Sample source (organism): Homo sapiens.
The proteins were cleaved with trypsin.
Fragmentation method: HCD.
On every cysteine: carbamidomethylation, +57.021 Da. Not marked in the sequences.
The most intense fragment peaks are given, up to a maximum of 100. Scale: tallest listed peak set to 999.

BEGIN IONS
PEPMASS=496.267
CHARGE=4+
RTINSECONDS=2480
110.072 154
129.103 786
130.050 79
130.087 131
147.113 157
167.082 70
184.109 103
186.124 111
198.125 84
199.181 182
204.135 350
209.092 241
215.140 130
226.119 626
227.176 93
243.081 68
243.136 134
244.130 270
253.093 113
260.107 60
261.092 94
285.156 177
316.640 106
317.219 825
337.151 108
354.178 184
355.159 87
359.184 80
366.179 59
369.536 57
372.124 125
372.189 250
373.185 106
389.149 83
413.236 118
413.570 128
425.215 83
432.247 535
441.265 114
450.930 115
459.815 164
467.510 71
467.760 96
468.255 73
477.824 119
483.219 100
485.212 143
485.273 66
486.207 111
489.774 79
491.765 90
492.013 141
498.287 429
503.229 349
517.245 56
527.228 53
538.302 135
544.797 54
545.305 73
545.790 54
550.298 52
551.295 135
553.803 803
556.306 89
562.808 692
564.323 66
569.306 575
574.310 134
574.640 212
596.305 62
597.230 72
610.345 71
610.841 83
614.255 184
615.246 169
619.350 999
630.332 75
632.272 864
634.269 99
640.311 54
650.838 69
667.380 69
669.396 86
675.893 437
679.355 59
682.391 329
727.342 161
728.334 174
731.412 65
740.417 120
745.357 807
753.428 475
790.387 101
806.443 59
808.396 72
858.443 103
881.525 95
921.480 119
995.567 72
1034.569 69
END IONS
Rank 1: DKQMELLENKAIHDLGK [0.99]
Modified residues: none
Share of listed intensity explained: 81%
Precursor neutral mass: 1981.039 Da
Order not fixed by the main ion series: none
Ion assignments: 110.07 -> imm H | 129.10 -> y1-H2O | 130.09 -> y1-NH3 | 147.11 -> y1 | 186.12 -> y2-H2O | 199.18 -> int. LL-CO | 204.14 -> y2 | 215.14 -> int. EL-CO | 226.12 -> b2-H2O | 227.18 -> int. LL | 243.08 -> int. ME-H2O | 243.14 -> int. EL | 244.13 -> b2 | 253.09 -> int. HD | 260.11 -> int. QM | 261.09 -> int. ME | 285.16 -> y5^2 | 316.64 -> b5^2 | 317.22 -> y3 | 354.18 -> b3-H2O | 355.16 -> b3-NH3 | 366.18 -> int. IHD | 372.19 -> b3 | 373.19 -> b6^2 | 389.15 -> int. QME | 413.24 -> y11^3 | 413.57 -> y11^3 M+1 | 432.25 -> y4 | 441.27 -> y8^2 | 450.93 -> y12^3 | 467.51 -> y16^4 | 467.76 -> y16^4 M+1 | 485.27 -> int. LENK | 486.21 -> b4-NH3 | 489.77 -> y9-NH3^2 | 491.77 -> precursor-H2O^4 | 492.01 -> precursor-NH3^4 | 498.29 -> y9^2 | 503.23 -> b4 | 517.25 -> int. KQME | 551.30 -> y5-H2O | 553.80 -> y10-H2O^2 | 562.81 -> y10^2 | 569.31 -> y5 | 610.35 -> y11-H2O^2 | 610.84 -> y11-NH3^2 | 615.25 -> b5-NH3 | 619.35 -> y11^2 | 632.27 -> b5 | 650.84 -> b11^2 | 667.38 -> y12-NH3^2 | 675.89 -> y12^2 | 682.39 -> y6 | 727.34 -> b6-H2O | 728.33 -> b6-NH3 | 731.41 -> y13-H2O^2 | 740.42 -> y13^2 | 745.36 -> b6 | 753.43 -> y7 | 858.44 -> b7 | 881.53 -> y8 | 995.57 -> y9